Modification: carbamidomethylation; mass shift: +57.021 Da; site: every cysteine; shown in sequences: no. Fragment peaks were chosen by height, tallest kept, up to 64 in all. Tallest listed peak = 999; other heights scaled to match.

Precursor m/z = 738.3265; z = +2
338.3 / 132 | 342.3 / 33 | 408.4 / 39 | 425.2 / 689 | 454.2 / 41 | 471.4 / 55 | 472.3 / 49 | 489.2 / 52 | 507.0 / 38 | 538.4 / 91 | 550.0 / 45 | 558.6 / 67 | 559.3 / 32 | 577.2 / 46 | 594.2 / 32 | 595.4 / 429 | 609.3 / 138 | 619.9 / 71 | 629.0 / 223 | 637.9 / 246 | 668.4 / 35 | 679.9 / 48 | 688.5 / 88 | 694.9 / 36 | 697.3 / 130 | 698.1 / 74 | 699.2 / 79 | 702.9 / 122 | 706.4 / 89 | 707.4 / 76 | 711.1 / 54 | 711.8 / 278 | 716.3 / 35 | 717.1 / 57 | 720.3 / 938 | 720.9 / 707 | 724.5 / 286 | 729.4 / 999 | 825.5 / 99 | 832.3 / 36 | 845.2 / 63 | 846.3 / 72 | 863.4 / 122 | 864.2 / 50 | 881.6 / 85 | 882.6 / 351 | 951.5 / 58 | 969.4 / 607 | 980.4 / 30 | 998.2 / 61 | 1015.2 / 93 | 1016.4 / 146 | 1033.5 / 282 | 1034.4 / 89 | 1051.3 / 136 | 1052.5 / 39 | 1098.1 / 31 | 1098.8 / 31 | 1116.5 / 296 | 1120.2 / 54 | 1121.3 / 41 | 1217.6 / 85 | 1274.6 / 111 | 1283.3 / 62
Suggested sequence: SNGTM(+15.99)SGTEGLSYR
Confidence: high, 99%
Other candidates: none found
PTMs: oxidation on M5; Mass error: +1.8 ppm; From protein: Clostridial hydrophobic W (FXB42_06730, A0A5D0WQQ7); Residues: 48-61; Protein's organism: Acetobacterium wieringae; Neutral mass: 1474.638 Da; Residues the ladder does not order: Y13-R14
Peak identities: 338.3: y2 | 342.3: b4-H2O | 408.4: y3-NH3 | 425.2: y3 | 489.2: b5-H2O | 538.4: y4 | 577.2: b6-NH3 | 594.2: b6 | 595.4: y5 | 609.3: y11++ | 629.0: y12-H2O++ | 637.9: y12++ | 694.9: y13++ | 706.4: y6-H2O | 724.5: y6 | 729.4: precursor-H2O++ | 825.5: y7 | 863.4: b9-H2O | 864.2: b9-H2O 13C | 881.6: b9 | 882.6: y8 | 951.5: y9-H2O | 969.4: y9 | 1033.5: b11-H2O | 1034.4: b11-H2O 13C | 1051.3: b11 | 1116.5: y10 | 1217.6: y11 | 1274.6: y12

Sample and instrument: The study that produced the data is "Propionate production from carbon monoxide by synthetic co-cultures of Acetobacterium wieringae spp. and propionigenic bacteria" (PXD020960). Species listed for the study: Acetobacterium wieringae and Anaerotignum neopropionicum DSM 3847. Sample details: strain: Acetobacterium wieringae strain JM + Anaerotignum neopropionicum DSM 3847; material: cell pellet; treatment: carbon monoxide with 20 mM acetate; medium: basal medium with 1 mM formate, 0.1 g/L yeast extract, 20 mM acetate, CO/N2/CO2 (50:30:20) headspace; time: day 15; extract: SDS lysate, in-gel trypsin digest; fraction: gel slice 3. Digested with trypsin. Instrument = LTQ Orbitrap; fragmentation = CID. MS2 resolution: low (0.5 m/z tolerance).